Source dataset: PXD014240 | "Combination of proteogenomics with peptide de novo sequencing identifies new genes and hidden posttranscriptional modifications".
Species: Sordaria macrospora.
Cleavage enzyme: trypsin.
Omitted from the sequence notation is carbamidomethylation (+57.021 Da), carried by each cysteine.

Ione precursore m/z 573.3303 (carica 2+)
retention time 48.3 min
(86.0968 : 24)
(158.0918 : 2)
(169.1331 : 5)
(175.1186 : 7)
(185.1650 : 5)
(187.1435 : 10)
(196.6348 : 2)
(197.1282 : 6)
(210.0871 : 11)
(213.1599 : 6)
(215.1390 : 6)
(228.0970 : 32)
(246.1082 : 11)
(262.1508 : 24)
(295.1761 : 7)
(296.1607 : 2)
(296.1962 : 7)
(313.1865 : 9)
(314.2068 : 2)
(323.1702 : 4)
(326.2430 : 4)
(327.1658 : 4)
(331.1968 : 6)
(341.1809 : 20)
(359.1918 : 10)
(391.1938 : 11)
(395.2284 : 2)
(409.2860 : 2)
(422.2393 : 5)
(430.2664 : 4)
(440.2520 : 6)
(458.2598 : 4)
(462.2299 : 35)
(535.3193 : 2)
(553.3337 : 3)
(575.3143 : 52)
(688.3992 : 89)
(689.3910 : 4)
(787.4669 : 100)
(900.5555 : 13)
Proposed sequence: GSTIVLLAESR
Certainty: 99%
Lower-ranked matches: -
PTMs: none | Molecular formula: C49H88N14O17 | Matched intensity: 89% | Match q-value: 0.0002 | Protein match: YCII-related domain-containing protein (SMACR_05525, A0A8S8ZXJ2)
Matched peaks:
ion	m/z
y1	175.12
y2	262.15
y3	391.19
y4	462.23
y5	575.31
y6	688.40
y7	787.47
y8	900.56
b3	246.11
b4	359.19
b5	458.26
y1-NH3	158.09
b3-H2O	228.10
b4-H2O	341.18
b5-H2O	440.25
b6-H2O	553.33
a4	331.20
a5	430.27
internal IV-CO	185.17
internal TI-CO	187.14
internal TI-H2O	197.13
internal IV	213.16
internal TI	215.14
internal TIV-H2O	296.20
internal TIV	314.21
internal IVL	326.24
L/I immonium	86.10